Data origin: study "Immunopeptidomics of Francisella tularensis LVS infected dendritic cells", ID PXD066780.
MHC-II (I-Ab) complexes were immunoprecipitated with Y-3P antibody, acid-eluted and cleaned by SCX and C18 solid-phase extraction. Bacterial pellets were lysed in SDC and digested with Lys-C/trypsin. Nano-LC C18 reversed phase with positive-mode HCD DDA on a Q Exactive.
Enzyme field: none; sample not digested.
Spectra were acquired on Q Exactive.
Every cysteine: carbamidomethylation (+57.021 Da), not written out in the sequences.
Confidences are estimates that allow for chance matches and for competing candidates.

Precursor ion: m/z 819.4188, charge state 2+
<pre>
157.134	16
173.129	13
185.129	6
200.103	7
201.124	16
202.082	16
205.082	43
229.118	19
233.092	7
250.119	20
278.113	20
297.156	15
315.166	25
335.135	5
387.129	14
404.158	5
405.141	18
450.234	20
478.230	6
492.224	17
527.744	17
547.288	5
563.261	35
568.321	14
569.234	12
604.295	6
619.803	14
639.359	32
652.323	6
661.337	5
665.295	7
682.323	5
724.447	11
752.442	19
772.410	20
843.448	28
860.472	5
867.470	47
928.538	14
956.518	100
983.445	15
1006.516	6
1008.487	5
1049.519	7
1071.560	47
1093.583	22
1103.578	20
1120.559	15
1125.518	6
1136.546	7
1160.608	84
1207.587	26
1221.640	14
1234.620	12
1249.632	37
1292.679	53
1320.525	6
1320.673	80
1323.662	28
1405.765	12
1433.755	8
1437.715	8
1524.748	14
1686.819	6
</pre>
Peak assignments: 205.082 (y2), 956.518 (y9), 1103.578 (y10), 1160.608 (y11), 1323.662 (y12), 1437.715 (y13), 1524.748 (y14), 201.124 (b2), 315.166 (b3), 478.230 (b4), 682.323 (b6), 1249.632 (b11), 1320.673 (b12), 1433.755 (b13), 297.156 (b3-H2O), 665.295 (b6-NH3), 652.323 (b12-NH3^2), 173.129 (a2), 450.234 (a4), 1221.640 (a11), 1292.679 (a12), 1405.765 (a13), 157.134 (AI-CO internal), 185.129 (AI internal), 200.103 (QA internal), 202.082 (SN internal), 229.118 (ID internal), 250.119 (NY-CO internal), 278.113 (NY internal), 335.135 (NYG internal), 568.321 (PRSVQ internal), 639.359 (PRSVQA internal)
Peptide: ISNYGFPRSVQAIDA 99%
Mods: none
Calculated monoisotopic mass: 1636.8209 Da
Intensity explained: 62%
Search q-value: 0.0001
Neutral mass: 1636.823 Da
Residues whose order the peaks leave open: P7-Q11, D14-A15